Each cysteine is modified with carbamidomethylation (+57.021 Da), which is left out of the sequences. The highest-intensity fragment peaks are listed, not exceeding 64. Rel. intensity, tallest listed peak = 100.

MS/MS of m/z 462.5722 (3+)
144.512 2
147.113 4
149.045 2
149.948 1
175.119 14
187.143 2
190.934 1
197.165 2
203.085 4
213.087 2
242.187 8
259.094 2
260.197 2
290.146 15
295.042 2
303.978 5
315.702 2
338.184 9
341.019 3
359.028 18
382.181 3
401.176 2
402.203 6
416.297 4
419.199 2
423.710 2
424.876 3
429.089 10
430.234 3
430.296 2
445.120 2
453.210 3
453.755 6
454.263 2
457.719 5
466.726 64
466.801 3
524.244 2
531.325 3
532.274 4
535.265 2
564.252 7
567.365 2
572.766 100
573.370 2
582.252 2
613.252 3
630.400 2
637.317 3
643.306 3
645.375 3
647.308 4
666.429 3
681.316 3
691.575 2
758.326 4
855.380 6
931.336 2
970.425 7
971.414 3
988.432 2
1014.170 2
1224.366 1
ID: LKPDERDLEDR
Confidence: very strong
Modifications: none; Molecular formula: C57H96N18O22; Calculated mass: 1384.6947 Da; Precursor mass error: +0.1 ppm; Matched intensity: 60%; Bond coverage: 9 of 10; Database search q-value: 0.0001; Source protein: Cyclic nucleotide-gated channel subunit alpha 1a (cnga1a, B8JHY6); Protein positions: 590-600; Species: Danio rerio; Residues whose order the peaks leave open: L8-E9
Explained peaks: 175.12 is y1, 213.09 is int PD, 242.19 is b2, 290.15 is y2, 382.18 is y9^3, 401.18 is y3-18, 402.20 is y6^2, 424.88 is y10^3, 454.26 is b4, 457.72 is y7-18^2, 466.73 is y7^2, 524.24 is y8^2, 532.27 is y4, 564.25 is y9-17^2, 572.77 is y9^2, 647.31 is y5

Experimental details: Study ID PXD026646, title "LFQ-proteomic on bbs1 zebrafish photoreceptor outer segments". Sample organism: Danio rerio. Sample conditions: material: photoreceptor outer segments (retina); genotype: bbs1 knockout; time: adult, 5 months; extract: sucrose gradient enriched outer segments. Protease used: trypsin. The mass spectrometer used was Q Exactive HF, with HCD as the fragmentation method.